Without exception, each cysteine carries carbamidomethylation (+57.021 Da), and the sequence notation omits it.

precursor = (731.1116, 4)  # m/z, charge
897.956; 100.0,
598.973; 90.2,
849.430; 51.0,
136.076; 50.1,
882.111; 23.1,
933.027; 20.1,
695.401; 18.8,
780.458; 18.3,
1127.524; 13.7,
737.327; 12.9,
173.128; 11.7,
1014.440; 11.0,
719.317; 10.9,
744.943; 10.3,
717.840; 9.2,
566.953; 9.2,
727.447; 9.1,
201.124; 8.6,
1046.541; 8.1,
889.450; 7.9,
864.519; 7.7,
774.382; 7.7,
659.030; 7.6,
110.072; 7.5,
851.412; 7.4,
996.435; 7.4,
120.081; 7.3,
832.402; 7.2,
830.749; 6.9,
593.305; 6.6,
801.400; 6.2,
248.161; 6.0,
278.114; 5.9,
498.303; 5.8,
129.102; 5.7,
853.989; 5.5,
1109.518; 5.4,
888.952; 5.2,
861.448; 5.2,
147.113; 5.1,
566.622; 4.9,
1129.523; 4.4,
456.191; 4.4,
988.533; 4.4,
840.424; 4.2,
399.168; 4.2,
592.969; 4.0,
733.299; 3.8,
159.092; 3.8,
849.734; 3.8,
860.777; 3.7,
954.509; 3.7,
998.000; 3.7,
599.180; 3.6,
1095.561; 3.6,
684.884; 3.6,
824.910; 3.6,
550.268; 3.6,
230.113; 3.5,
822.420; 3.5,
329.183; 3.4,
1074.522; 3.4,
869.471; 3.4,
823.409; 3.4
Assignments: 147.113: y1, 248.161: y2, 498.303: y4, 869.471: y7, 849.430: y14 2+, 566.622: y14 3+, 897.956: y15 2+, 598.973: y15 3+, 954.509: y16 2+, 1046.541: y18 2+, 830.749: y22 3+, 882.111: y24 3+, 278.114: b3, 733.299: b8, 1014.440: b11, 1127.524: b12, 129.102: y1-H2O, 840.424: y14-H2O 2+, 888.952: y15-H2O 2+, 889.450: y15-NH3 2+, 996.435: b11-H2O, 1109.518: b12-H2O, 173.128: int. SI-CO, 201.124: int. SI, 399.168: int. PGPM(ox), 456.191: int. PGPM(ox)G, 110.072: immonium H, 120.081: immonium F, 136.076: immonium Y, 566.953: y14 3+ isotope
Rank 1: GGYPGPM(ox)GPPSIPPSFRPEDELEHLTK - good, 90%
Chemical formula: C131H197N33O41S
Mass error: +3.7 ppm
Explained intensity: 67%
Cleavages seen: 11 of 26
Protein: Lipoma-preferred partner homolog (Lpp, Q8BFW7)
Protein positions: 373-399
Organism: Mus musculus
Observed mass: 2920.417 Da

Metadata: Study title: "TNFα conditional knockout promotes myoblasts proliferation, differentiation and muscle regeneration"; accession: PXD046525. organism=Mus musculus. Conditions of this sample: material: primary myoblasts; genotype: floxed control (Tnf flox); time: 2 days differentiation; extract: cytoplasmic protein fraction. The digestion used trypsin. The instrument in this experiment was Orbitrap Exploris 480; ions were fragmented by HCD.